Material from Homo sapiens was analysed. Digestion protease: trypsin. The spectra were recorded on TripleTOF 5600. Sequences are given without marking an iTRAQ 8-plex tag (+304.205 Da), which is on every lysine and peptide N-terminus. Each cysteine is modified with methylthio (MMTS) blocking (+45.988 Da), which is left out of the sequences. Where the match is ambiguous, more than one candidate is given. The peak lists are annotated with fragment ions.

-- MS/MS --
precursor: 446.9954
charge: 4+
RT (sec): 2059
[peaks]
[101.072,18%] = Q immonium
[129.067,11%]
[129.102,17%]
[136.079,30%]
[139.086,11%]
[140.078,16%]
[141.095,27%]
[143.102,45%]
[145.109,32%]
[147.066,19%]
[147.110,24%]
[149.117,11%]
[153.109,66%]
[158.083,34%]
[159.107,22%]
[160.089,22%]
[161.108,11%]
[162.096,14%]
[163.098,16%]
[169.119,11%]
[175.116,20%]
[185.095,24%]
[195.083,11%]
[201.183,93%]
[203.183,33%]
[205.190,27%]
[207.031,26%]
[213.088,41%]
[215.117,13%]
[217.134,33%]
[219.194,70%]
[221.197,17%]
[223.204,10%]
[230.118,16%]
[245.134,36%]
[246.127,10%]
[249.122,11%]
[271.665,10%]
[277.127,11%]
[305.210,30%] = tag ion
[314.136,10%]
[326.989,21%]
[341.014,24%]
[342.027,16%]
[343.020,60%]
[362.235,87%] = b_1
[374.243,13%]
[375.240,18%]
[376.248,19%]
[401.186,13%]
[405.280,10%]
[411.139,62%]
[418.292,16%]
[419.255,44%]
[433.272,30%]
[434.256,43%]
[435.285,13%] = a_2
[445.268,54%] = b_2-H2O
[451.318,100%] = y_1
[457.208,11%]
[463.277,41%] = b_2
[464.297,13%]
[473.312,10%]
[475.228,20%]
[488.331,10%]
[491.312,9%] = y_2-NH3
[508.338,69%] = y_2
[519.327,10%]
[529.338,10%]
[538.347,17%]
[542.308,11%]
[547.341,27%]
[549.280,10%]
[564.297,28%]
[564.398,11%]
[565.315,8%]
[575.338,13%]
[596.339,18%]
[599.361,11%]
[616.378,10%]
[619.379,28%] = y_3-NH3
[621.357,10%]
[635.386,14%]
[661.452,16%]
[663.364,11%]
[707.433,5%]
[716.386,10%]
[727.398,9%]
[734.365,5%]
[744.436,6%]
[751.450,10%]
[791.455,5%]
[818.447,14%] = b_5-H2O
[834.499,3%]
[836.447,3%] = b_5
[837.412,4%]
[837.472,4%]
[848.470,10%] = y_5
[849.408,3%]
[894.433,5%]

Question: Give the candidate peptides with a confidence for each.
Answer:
1. GTPFETPDQGK, probability 99%